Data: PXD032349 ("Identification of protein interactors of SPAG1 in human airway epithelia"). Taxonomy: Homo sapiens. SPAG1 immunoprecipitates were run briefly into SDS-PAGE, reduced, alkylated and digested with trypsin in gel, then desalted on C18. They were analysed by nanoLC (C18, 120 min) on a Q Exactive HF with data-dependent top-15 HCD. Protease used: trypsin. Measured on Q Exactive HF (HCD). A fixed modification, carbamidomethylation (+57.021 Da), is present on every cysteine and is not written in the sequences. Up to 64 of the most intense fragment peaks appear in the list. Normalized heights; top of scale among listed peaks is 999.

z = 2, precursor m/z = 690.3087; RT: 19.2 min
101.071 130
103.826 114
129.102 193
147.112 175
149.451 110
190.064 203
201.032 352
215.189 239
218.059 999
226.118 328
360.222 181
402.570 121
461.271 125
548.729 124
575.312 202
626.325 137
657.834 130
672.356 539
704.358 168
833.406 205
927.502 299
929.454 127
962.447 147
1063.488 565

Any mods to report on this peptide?
The answer is no.

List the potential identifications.
* GCVTEEENTNVK - confident

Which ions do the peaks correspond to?
y1-H2O 129.102
y1 147.112
a2 190.064
b2 218.059
y3 360.222
y4 461.271
y5 575.312
y6 704.358
y7 833.406
y8 962.447
y9 1063.488

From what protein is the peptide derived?
Ral GTPase-activating protein subunit alpha-2 (RALGAPA2, Q2PPJ7), residues 494 to 505.

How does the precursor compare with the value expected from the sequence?
A theoretical m/z of 690.3090 puts the error at -0.4 ppm.

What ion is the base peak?
m/z 218.059: b2, the first 2 residues (GC), charge 1+.

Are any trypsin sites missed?
No missed cleavages.